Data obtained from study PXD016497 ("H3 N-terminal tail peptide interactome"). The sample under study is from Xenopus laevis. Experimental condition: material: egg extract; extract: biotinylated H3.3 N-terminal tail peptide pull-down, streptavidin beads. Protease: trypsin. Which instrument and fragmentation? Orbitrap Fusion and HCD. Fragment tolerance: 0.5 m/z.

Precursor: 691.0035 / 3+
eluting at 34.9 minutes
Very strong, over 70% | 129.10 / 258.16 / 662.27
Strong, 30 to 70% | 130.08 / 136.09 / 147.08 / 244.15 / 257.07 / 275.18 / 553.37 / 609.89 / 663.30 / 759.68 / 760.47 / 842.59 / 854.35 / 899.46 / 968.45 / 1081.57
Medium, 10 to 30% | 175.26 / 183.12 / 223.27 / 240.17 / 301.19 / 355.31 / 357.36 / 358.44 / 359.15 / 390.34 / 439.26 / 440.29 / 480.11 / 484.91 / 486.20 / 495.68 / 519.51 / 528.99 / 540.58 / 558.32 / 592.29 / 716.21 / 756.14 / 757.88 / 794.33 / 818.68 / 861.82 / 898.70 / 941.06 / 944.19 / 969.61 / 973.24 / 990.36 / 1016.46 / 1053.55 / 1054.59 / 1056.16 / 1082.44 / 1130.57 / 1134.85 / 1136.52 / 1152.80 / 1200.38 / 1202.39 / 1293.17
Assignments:
* 129.10 = a1 or y1-H2O
* 258.16 = y2-NH3
* 244.15 = b2
* 147.08 = y1
* 968.45 = b8
* 553.37 = b5 or y4
* 136.09 = imm(Y)
* 759.68 = y12++ or b13++
* 854.35 = b7
* 275.18 = y2
* 257.07 = y2-H2O
* 1081.57 = b9
* 969.61 = b8 13C
* 440.29 = b4
* 484.91 = b8++
* 495.68 = y8++
* 990.36 = y8
* 1082.44 = b9 13C
* 390.34 = y3
Matches:
* RSPVIWDNIHANDYDQK (prob. 99%)
Modifications: none
Calculated monoisotopic mass: 2069.9919 Da
Error: -1.6 ppm
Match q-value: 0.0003
Observed mass: 2069.989 Da